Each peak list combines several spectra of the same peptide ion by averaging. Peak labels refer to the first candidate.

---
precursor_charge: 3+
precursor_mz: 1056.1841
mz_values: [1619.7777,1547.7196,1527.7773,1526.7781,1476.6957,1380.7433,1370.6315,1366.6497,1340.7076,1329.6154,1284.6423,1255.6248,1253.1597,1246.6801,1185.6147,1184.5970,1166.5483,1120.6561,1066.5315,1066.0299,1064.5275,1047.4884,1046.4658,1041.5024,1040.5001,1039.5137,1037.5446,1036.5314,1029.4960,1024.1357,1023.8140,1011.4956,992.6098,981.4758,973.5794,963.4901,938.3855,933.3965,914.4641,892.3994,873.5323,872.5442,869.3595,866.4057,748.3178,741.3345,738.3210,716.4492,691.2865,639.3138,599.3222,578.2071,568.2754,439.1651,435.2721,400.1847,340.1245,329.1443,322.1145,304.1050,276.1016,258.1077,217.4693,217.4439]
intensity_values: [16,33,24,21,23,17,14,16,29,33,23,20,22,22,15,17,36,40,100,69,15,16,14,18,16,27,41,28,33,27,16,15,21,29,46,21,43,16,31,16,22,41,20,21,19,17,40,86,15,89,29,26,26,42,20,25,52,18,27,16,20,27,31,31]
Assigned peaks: 435.2721 y(3), 716.4492 y(6), 872.5442 y(8), 973.5794 y(9), 1120.6561 y(10), 1340.7076 y(12), 1526.7781 y(14), 276.1016 b(2), 439.1651 b(3), 892.3994 b(7), 1527.7773 y(14) isotope
Match: M(+15.99)QYPINEMFQTLQGEGYFTGVPAIFIR - strong, 90%
PTMs: oxidation on M1; Calculated monoisotopic mass: 3165.5304 Da; Intensity explained: 21%; Backbone bonds with an ion: 10 of 26; Residues the ladder does not order: M1-Q2, P4-E7, M8-Q13, G14-E15, G16-Y17, G20-V21, P22-I24, F25-R27

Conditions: Sample from Escherichia coli. These are HCD spectra.